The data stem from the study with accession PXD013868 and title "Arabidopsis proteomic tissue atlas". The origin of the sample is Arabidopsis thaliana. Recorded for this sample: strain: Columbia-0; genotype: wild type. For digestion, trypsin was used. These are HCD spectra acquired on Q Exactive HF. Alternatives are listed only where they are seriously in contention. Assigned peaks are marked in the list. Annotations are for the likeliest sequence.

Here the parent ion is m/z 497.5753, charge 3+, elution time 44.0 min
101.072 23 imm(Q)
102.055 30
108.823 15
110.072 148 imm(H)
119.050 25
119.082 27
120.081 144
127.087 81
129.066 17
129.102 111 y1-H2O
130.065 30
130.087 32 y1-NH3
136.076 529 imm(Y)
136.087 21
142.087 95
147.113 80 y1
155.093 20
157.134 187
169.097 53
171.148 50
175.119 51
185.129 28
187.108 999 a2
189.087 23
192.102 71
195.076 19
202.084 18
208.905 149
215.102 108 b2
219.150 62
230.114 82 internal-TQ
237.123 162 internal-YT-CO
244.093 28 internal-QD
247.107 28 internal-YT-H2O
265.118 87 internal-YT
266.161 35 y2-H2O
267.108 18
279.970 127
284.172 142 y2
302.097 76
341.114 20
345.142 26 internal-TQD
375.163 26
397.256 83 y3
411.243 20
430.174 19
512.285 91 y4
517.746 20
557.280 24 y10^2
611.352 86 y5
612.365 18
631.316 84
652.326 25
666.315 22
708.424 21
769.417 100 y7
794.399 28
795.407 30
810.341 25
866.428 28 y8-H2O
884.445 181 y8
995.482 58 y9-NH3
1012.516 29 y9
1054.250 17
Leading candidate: DVYTQDGTVDIHK, probability 0.99
Chemical formula: C64H99N17O24; Calculated monoisotopic mass: 1489.7049 Da; Explained intensity: 65%; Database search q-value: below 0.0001; Protein match: Protein NRT1/ PTR FAMILY 8.1 (NPF8.1, Q9M390); Taxon: Arabidopsis thaliana; Precursor neutral mass: 1489.704 Da; Residues the ladder does not order: D1-V2, G7-T8